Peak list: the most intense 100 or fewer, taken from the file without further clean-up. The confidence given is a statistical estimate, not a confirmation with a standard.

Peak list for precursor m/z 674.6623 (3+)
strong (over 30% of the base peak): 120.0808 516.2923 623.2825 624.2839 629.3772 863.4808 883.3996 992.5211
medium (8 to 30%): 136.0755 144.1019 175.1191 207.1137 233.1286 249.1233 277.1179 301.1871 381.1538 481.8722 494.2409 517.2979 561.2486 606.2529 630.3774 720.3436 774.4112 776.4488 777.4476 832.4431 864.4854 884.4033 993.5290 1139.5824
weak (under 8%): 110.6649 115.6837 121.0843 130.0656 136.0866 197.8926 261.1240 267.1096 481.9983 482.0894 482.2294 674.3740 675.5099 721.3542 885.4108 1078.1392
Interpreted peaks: 120.0808 [immonium F]; 121.0843 [immonium F+i]; 136.0755 [immonium Y]; 175.1191 [y1]; 233.1286 [int. PY-CO]; 249.1233 [int. FE-CO]; 261.1240 [int. PY]; 267.1096 [b2]; 277.1179 [int. FE]; 381.1538 [b3]; 494.2409 [b4]; 516.2923 [y4]; 517.2979 [y4+i]; 606.2529 [b5-NH3]; 623.2825 [b5]; 624.2839 [b5+i]; 629.3772 [y5]; 630.3774 [y5+i]; 720.3436 [b6]; 776.4488 [y6]; 777.4476 [y6+i]; 863.4808 [y7]; 864.4854 [y7+i]; 883.3996 [b7]; 884.4033 [b7+i]; 885.4108 [b7+2i]; 992.5211 [y8]; 993.5290 [y8+i]; 1139.5824 [y9]
Likeliest peptide: [Formyl]-THNLEPYFESFINNLR 85%
Modifications: formylation on the N-terminus
Molecular formula: C92H132N24O28
Theoretical neutral mass: 2020.9643 Da
Error: +0.4 ppm
Bond coverage: 12 of 15
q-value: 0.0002
Species: Homo sapiens
Order not shown by the fragments: T1-H2, N13-L15

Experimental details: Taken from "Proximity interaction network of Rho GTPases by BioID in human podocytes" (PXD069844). Sample from Homo sapiens. Conditions of this sample: material: immortalized podocytes, streptavidin pulldown; treatment: BioID bait Cdc42; genotype: wild type. The proteins were cleaved with trypsin. Mass spectrometer: Orbitrap Fusion.